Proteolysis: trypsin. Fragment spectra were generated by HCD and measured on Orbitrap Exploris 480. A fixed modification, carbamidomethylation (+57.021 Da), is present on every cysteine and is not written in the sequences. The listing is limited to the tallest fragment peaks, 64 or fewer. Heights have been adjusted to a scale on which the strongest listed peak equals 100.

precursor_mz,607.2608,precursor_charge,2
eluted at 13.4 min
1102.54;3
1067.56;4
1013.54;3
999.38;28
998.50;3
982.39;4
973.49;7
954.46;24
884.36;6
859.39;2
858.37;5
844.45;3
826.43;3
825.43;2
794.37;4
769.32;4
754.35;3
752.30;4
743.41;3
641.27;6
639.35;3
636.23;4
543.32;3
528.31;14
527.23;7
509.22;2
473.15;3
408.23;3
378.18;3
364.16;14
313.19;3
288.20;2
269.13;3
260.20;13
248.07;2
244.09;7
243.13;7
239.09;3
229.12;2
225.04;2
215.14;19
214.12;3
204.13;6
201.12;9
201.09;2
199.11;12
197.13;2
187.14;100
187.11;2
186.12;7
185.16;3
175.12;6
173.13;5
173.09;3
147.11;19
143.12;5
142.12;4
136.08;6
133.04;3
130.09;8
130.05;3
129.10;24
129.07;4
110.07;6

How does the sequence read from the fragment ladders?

From precursor m/z 607.2608 and charge 2+, the neutral mass comes to 1212.507 Da.

y ions, from the C-terminus, starting at water plus a proton (19.018):
y1 147.11: +128.09 = K
y2 204.13: +57.02 = G
y3 364.16: +160.03 = C(+57.02)
y4 527.23: +163.07 = Y
y5 641.27: +114.04 = N
y6 769.32: +128.05 = Q
y7 884.36: +115.04 = D
y8 999.38: +115.02 = D
Going from the last y ion to the whole peptide (MH+): 214.13 = a gap, perhaps L/I + T

Combined: [gap 214.13]DDQNYCGK. These steps give only the mass of each gap.

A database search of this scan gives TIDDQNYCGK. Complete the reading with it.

214.13 = TI (calculated 214.132)
Its calculated mass is 1212.508 Da, and the precursor gives 1212.507.

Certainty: secure, 99%
Peak labels:
y1-H2O+: 129.10
y1-NH3+: 130.09
imm. C(cam): 133.04
imm. Y: 136.08
y1+: 147.11
y2-H2O+: 186.12
y2-NH3+: 187.11
a2+: 187.14
b2-H2O+: 197.13
int. ID-CO: 201.12
y2+: 204.13
b2+: 215.14
int. ID: 229.12
int. DQ: 244.09
y3+: 364.16
y4-H2O+: 509.22
y4+: 527.23
y5+: 641.27
y6-NH3+: 752.30
y6+: 769.32
y7+: 884.36
y8+: 999.38